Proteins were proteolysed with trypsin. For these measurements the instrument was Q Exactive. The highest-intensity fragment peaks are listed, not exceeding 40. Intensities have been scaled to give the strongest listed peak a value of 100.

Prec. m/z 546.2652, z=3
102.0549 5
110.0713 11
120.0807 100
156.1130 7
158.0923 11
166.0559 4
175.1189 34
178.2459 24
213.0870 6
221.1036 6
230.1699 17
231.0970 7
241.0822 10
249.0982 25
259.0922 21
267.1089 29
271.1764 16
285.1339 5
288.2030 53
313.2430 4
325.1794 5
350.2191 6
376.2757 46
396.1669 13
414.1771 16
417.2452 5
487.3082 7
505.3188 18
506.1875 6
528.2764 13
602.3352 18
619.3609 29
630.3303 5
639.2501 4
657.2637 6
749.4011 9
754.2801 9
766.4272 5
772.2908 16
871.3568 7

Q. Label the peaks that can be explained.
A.
ion	m/z
a1	102.0549
Imm-H	110.0713
Imm-F	120.0807
cleaved tag	230.1699
b2-18	249.0982
b2	267.1089
int(HF)	285.1339
y1	376.2757
b3-18	396.1669
b3	414.1771
y2-18	487.3082
y2	505.3188
int(FQDD)	506.1875
y3-17	602.3352
y3	619.3609
b5-18	639.2501
b5	657.2637
y4-17	749.4011
b6-18	754.2801
y4	766.4272
b6	772.2908
b7	871.3568

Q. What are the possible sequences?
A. EHFQDDVFNEK(tmt)
Confidence: 99%
Competing matches: n/a

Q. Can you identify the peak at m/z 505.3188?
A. mz=505.3188; ion=y2; description=the last 2 residues (EK), charge 1+

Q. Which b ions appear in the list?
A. b2, b3, b5, b6 and b7.